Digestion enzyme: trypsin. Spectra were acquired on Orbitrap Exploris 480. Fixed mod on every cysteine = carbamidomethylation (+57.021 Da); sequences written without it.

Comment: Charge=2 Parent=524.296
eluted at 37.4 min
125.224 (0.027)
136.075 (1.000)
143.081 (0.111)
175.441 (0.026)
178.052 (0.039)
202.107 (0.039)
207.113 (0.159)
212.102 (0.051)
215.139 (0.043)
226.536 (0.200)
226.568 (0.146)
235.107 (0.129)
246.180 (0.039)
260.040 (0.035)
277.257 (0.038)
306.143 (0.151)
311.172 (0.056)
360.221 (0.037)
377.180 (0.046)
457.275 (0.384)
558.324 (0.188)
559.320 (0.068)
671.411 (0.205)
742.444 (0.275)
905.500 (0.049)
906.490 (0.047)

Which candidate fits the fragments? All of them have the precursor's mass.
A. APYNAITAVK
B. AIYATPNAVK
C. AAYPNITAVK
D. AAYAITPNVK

Candidate D.

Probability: 99%
Matched peaks: imm Y at 136.075 | y4 at 457.275 | y7 at 742.444 | y6 at 671.411 | y5 at 558.324 | internal AY-CO at 207.113 | b3 at 306.143 | internal AY at 235.107 | b2 at 143.081 | internal PNV at 311.172 | internal PN at 212.102 | y8 at 905.500 | b4 at 377.180 | internal IT at 215.139 | y2 at 246.180 | y3 at 360.221